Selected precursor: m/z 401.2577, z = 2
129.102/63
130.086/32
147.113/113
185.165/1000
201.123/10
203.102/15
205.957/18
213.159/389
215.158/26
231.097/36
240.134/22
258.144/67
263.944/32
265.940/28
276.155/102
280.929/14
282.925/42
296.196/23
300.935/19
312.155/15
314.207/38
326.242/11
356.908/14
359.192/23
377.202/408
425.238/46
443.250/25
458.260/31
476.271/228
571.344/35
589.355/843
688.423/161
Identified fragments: 147.11 is y1 +K | 276.16 is y2 +E | 377.20 is y3 +T | 476.27 is y4 +V | 589.36 is y5 +I | 688.42 is y6 +V | 213.16 is b2 +LV | 326.24 is b3 +I | 129.10 is y1-H2O | 130.09 is y1-NH3 | 258.14 is y2-H2O | 359.19 is y3-H2O | 458.26 is y4-H2O | 571.34 is y5-H2O | 185.17 is a2 | 201.12 is int. VT | 203.10 is int. TE-CO | 231.10 is int. TE | 296.20 is int. IVT-H2O | 314.21 is int. IVT | 443.25 is int. IVTE
Peptide call: LVIVTEK, very strong, 99%
PTMs: none | Calculated mass: 800.5008 Da | Precursor error: +0.1 ppm | Explained intensity: 93% | Backbone bonds with an ion: 6 of 6 | Species: Synechocystis sp. | Residues whose order the peaks leave open: none

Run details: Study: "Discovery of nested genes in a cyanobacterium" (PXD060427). Organism of origin: Synechocystis sp. PCC 6803. The enzyme used for digestion was trypsin. For these measurements the instrument was Q Exactive HF. Fragment peaks have been charge-reduced to 1+ wherever their charge could be determined.